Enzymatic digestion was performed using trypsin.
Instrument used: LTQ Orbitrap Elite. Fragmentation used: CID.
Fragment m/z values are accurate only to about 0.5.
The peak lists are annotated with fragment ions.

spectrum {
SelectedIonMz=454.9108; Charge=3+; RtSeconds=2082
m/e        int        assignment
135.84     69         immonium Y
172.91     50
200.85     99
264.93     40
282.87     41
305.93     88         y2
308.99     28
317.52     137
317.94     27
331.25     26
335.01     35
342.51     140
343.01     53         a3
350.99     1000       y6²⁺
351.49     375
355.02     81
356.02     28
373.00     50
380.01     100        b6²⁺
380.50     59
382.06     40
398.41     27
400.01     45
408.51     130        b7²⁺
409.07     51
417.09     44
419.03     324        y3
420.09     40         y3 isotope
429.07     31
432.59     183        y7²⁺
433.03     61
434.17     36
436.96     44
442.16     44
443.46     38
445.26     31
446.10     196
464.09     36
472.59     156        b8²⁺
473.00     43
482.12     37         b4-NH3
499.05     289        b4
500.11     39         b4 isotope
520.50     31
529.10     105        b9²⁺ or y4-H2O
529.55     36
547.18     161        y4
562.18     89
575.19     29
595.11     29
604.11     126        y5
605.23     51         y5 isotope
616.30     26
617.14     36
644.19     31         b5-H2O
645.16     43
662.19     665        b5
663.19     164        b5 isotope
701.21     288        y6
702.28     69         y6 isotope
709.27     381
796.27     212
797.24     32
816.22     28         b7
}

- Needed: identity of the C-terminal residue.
  Arginine, written R.

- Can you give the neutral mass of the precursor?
  Neutral mass: 1361.711 Da; formula: (m/z − 1.00728) × 3.

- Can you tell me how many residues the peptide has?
  Residue count: 11.

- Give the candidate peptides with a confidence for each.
  KLEQYPGQLMR
Conf.: 0.99

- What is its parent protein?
  ATP-dependent protease subunit HslV (hslV, B5ZV98, Rhizobium leguminosarum), residues 64 to 74; number of other genes with the same peptide: 2.

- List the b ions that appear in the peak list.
  b4, b5, b6, b7 and b8.